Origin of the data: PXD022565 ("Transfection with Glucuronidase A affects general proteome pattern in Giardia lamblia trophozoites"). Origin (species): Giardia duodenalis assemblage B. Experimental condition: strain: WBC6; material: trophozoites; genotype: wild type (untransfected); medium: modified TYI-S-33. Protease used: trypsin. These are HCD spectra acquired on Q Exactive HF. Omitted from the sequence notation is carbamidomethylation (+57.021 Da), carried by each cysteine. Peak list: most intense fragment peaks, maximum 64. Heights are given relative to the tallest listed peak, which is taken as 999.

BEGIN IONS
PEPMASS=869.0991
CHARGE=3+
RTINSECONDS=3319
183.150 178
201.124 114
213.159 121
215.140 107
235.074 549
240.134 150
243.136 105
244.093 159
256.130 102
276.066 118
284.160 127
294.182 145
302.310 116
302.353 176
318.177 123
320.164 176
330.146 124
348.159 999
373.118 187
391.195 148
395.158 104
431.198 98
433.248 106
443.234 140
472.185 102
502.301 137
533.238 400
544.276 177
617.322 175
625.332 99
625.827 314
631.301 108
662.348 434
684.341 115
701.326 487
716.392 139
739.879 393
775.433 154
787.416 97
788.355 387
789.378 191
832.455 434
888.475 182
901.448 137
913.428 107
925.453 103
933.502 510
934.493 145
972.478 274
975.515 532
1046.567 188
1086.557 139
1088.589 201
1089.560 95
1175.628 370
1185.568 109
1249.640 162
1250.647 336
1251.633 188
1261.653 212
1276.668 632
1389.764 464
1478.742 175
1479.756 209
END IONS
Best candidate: GNASTLTDPCVDIGSAITGISALSER
Estimated confidence: probable
Runners-up: none
Modifications: only the fixed ones
Theoretical neutral mass: 2604.2701 Da
Mass error: +2.1 ppm
Bonds covered: 6 of 25
Organism: Giardia duodenalis
Observed mass: 2604.275 Da
Marked peaks: 933.502 is y9, 662.348 is y6, 832.455 is y8, 972.478 is y19-NH3²⁺, 544.276 is b6, 775.433 is y7, 391.195 is y3